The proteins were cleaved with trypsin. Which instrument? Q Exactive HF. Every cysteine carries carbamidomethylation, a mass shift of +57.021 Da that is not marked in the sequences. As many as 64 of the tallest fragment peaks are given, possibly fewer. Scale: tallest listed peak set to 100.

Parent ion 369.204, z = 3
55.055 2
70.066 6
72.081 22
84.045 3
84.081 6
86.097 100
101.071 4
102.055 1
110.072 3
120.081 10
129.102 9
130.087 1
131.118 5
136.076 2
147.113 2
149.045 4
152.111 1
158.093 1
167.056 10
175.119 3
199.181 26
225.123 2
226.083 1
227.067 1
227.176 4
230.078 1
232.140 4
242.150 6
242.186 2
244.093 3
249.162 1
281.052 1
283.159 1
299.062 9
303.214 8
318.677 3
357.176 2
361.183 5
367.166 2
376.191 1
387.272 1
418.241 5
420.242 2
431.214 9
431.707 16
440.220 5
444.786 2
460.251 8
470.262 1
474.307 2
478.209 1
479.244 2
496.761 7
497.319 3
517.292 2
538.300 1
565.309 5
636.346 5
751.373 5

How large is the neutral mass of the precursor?
1104.590 Da = 3 × (m/z − 1.00728).

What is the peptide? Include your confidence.
LLQDAFDRK (confidence 99%)

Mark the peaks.
ion	m/z
immonium Q-NH3	84.045
immonium K-NH3	84.081
immonium L/I	86.097
immonium Q	101.071
immonium F	120.081
y1-H2O	129.102
y1-NH3	130.087
y1	147.113
y2^2	152.111
a2	199.181
b2	227.176
int LQ	242.150
int QD	244.093
y4^2	283.159
y2	303.214
y5^2	318.677
int LQD	357.176
y6^2	376.191
y3	418.241
y7-H2O^2	431.214
y7-NH3^2	431.707
y7^2	440.220
b4	470.262
y8^2	496.761
y4	565.309
y5	636.346
y6	751.373

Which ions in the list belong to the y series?
y1, y2, y3, y4, y5, y6, y7 and y8.

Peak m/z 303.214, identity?
m/z 303.214 is due to y2, that is, the last 2 residues (RK), charge 1+.

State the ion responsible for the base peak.
m/z 86.097 is identified as immonium L/I, representing the immonium ion of leucine or isoleucine.

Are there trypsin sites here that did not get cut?
1, on the C-terminal side of R8.